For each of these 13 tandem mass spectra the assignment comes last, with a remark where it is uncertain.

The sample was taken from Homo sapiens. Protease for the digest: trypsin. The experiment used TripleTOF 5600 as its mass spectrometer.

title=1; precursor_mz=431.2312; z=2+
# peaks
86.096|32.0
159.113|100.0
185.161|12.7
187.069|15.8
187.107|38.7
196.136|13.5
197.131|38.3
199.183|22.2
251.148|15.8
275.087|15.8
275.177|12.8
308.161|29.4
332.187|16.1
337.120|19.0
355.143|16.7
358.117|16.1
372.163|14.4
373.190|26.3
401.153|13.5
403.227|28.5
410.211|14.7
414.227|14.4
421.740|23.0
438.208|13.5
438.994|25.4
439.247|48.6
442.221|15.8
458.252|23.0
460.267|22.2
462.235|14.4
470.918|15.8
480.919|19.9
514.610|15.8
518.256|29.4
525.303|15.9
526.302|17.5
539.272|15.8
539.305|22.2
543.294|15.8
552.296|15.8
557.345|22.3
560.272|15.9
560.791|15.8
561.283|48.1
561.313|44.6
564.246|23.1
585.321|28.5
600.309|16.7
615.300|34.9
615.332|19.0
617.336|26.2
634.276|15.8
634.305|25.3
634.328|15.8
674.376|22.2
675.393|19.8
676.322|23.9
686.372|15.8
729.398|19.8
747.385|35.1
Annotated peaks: none
Top candidate: unknown

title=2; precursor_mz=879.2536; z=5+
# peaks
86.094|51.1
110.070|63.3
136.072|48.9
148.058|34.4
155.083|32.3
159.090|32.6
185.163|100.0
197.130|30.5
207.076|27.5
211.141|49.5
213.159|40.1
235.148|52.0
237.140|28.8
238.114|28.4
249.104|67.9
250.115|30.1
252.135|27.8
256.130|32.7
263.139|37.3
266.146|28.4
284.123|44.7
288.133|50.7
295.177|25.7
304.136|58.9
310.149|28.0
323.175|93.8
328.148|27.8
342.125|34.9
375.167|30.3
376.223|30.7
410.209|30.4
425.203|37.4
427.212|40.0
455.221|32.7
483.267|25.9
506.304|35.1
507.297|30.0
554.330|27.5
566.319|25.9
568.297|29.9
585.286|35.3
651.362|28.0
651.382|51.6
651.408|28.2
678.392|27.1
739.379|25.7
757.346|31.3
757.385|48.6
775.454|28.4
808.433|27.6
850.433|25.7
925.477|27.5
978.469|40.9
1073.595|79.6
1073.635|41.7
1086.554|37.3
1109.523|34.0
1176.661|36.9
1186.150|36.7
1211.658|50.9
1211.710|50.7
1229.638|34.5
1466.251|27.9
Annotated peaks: none
Top candidate: unassigned

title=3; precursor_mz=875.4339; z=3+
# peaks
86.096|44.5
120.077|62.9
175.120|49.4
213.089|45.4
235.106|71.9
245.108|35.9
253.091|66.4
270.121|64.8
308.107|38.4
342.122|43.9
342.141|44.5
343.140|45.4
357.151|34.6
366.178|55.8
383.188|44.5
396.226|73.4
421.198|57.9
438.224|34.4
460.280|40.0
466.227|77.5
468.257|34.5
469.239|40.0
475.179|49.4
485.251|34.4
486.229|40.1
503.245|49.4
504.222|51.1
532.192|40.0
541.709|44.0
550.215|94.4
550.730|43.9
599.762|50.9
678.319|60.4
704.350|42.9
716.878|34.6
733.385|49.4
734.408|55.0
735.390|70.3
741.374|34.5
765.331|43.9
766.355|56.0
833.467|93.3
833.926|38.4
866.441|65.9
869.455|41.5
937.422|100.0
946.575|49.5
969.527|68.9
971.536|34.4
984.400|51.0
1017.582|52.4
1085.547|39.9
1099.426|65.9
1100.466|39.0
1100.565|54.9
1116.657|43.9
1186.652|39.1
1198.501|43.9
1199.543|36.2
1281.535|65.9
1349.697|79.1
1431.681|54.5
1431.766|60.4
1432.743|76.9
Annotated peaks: none
Top candidate: unassigned

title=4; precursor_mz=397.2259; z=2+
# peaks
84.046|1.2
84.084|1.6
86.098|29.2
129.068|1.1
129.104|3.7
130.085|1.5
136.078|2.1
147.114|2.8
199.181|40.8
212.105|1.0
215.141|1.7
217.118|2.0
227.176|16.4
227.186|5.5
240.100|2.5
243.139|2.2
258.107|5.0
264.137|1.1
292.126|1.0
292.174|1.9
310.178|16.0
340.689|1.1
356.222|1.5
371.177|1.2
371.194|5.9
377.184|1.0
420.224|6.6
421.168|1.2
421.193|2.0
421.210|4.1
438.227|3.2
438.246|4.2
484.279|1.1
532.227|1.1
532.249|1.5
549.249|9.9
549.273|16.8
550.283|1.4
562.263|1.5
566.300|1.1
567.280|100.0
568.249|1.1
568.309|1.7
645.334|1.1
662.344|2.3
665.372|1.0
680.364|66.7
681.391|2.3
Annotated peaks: y1 147.114; y2 310.178; y5 567.280; y6 680.364; y6^2 340.689; b2 227.176; b5 484.279; y1-H2O 129.104; y1-NH3 130.085; y5-H2O 549.273; a2 199.181; int. DAA 258.107; int. LDAA 371.194; imm(L/I) 86.098; imm(Y) 136.078
Top candidate: LLDAAYK 35%

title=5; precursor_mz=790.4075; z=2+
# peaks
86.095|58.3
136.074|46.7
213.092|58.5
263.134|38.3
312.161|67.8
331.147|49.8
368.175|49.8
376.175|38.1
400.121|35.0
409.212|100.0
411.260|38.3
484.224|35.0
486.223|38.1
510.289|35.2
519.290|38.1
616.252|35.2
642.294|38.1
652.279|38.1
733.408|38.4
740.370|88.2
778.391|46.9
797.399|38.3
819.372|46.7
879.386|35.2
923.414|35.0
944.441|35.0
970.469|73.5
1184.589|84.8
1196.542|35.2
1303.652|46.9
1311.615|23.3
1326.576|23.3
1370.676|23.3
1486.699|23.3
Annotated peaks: none
Top candidate: unidentified

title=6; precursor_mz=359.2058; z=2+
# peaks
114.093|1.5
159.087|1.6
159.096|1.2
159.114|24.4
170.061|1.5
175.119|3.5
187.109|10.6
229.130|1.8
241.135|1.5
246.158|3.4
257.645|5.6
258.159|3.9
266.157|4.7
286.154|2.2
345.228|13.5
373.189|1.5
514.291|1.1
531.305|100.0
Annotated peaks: y1 175.119; y2 246.158; y2-NH3 229.130; y3-NH3 286.154
Top candidate: LGFPGAR 45%

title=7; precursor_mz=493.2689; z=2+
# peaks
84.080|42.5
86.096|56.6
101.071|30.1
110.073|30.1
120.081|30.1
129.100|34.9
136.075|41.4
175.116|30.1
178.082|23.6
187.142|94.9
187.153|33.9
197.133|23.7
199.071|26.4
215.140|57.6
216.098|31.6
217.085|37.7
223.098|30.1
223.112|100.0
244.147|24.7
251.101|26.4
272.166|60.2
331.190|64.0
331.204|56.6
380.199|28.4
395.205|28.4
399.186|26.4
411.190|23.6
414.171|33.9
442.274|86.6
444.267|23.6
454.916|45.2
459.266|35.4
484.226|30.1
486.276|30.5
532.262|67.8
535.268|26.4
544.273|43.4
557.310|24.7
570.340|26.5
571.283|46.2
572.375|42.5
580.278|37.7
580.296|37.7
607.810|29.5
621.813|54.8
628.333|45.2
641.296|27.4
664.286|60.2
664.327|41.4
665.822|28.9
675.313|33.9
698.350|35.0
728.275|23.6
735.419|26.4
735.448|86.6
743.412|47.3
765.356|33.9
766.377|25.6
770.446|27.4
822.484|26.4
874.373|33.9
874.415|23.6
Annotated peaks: none
Top candidate: no confident match

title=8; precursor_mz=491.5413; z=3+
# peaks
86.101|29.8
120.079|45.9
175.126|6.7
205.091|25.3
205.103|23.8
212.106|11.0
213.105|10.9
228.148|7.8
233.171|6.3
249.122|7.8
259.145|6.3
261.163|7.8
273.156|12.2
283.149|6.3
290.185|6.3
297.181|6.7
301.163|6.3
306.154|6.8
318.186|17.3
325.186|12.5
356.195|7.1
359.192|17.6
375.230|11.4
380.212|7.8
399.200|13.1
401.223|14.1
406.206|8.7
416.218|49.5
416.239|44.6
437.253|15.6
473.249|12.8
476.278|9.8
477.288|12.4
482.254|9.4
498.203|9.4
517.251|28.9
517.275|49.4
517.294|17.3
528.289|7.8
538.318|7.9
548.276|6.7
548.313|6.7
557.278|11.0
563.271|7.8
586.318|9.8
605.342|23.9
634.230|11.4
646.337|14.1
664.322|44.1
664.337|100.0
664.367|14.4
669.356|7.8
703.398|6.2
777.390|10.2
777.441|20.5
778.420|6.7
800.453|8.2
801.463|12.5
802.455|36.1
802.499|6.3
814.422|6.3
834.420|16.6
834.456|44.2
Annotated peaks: none
Top candidate: not identified

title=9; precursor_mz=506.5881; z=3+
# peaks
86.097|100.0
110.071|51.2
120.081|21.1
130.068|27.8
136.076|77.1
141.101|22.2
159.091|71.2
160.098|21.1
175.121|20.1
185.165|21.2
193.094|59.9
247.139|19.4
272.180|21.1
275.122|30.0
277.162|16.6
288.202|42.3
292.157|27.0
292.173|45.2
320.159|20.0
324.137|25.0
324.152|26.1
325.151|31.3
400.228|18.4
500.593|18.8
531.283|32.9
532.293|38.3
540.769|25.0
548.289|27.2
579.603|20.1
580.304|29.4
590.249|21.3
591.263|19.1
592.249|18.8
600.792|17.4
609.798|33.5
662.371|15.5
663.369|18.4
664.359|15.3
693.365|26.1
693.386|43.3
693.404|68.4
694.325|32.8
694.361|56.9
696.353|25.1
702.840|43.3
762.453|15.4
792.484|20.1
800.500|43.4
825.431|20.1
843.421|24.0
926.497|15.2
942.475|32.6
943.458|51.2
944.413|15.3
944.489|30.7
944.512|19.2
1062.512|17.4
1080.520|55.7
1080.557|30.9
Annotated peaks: none
Top candidate: unassigned

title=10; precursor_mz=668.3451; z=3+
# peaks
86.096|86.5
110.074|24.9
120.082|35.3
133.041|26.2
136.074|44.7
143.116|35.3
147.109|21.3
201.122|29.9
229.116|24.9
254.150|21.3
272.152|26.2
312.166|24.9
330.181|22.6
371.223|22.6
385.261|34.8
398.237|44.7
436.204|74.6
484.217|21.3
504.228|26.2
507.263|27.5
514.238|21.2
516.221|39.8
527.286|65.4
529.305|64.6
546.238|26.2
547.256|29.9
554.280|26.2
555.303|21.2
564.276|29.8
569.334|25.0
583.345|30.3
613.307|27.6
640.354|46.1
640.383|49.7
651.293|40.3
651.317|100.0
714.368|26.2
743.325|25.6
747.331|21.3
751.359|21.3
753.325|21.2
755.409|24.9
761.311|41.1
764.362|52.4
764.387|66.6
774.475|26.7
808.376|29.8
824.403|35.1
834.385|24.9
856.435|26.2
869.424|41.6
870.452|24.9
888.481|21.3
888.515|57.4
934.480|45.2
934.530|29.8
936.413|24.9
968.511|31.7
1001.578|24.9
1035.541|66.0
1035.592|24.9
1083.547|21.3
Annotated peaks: y7 751.359; y8 808.376; y10 1035.541; b4 527.286; b5 640.383; b8 968.511; b14^2 764.387; b14-H2O^2 755.409; imm(L/I) 86.096; imm(F) 120.082
Top candidate: LQRELEAQRAGFGAEAEK 45%; or YHQC[Carbamidomethyl]ATIQLDFQLPIR 10%
The fragments do not clearly separate these candidates.

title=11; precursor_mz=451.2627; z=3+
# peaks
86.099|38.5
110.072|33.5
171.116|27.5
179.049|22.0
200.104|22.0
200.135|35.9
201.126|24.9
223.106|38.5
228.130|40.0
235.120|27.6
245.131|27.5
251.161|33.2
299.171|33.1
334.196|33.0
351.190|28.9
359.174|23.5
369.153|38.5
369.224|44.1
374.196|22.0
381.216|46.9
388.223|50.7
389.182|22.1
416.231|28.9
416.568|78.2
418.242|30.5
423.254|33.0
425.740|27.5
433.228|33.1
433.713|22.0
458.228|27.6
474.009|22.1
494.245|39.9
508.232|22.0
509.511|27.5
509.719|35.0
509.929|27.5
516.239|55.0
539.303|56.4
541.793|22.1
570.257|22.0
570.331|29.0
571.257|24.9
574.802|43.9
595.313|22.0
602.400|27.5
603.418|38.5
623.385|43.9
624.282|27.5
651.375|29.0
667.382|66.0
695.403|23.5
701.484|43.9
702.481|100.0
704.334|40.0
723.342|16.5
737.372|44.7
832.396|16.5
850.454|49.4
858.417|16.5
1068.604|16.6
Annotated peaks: none
Top candidate: unidentified

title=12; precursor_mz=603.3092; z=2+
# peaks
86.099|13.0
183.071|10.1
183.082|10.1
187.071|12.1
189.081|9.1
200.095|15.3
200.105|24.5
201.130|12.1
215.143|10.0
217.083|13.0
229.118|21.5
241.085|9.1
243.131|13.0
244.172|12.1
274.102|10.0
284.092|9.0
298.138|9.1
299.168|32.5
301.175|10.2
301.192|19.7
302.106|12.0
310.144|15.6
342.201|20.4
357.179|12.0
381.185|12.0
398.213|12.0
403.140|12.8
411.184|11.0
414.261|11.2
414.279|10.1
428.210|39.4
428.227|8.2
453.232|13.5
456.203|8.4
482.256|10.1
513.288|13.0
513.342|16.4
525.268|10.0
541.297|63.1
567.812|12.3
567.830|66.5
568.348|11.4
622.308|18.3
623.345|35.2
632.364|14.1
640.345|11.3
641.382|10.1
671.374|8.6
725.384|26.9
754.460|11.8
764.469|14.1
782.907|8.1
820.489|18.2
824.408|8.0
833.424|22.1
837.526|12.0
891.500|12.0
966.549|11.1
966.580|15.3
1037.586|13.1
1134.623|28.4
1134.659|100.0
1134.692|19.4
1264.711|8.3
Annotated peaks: none
Top candidate: none found

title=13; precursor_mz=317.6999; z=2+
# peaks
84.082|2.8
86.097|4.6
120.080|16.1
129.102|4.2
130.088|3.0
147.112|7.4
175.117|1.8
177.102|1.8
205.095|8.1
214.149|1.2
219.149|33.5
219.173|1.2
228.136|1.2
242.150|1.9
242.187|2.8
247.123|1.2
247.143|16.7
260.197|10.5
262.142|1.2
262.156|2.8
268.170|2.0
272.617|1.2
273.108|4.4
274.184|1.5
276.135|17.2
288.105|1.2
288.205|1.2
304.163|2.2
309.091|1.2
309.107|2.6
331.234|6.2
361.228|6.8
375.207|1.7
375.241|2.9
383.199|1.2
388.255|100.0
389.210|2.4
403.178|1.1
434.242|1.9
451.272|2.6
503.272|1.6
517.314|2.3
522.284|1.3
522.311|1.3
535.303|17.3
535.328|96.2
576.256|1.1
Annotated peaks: none
Top candidate: no peptide assigned